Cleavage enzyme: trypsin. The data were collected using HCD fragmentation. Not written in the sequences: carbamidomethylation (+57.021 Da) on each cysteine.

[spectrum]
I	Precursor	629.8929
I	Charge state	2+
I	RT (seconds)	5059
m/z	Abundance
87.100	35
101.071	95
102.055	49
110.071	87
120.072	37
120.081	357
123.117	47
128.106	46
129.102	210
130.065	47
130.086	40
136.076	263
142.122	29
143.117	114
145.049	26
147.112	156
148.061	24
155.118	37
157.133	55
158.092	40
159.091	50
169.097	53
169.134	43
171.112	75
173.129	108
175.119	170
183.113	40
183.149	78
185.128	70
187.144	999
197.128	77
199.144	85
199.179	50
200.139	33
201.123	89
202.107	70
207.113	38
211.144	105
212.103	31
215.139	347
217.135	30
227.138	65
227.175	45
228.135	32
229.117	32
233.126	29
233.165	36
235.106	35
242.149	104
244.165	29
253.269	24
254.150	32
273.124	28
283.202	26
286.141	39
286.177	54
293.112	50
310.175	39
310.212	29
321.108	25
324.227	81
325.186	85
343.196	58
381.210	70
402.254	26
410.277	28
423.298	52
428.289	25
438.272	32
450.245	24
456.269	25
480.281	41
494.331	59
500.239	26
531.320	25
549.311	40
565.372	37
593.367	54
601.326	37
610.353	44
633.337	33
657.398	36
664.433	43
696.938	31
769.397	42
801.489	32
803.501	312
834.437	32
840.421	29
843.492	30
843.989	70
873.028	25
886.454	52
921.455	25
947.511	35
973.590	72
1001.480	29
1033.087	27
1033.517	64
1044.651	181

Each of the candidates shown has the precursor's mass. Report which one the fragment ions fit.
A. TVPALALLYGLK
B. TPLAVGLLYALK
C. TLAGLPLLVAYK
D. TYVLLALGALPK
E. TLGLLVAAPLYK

Choice C, TLAGLPLLVAYK. In terms of matched b and y ions, the counts are 4 for A, 1 for B, 12 for C, 3 for D and 4 for E.

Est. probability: 0.99
Peak assignments:
y1-H2O: 129.102
y1-NH3: 130.086
immonium Y: 136.076
internal-GL-CO: 143.117
y1: 147.112
internal-LA-CO: 157.133
internal-GL: 171.112
internal-LP-CO: 183.149
internal-LA: 185.128
a2: 187.144
b2-H2O: 197.128
internal-LL-CO: 199.179
internal-AY-CO: 207.113
internal-LP: 211.144
b2: 215.139
internal-LL: 227.175
internal-AY: 235.106
internal-LAG: 242.149
b3: 286.177
y2: 310.175
internal-LPL: 324.227
b4-H2O: 325.186
b4: 343.196
y3: 381.210
y7^2: 402.254
internal-PLLV: 423.298
b5-H2O: 438.272
y4: 480.281
internal-PLLVA: 494.331
y5: 593.367
internal-PLLVAY: 657.398
y7: 803.501
y9: 973.590
y10: 1044.651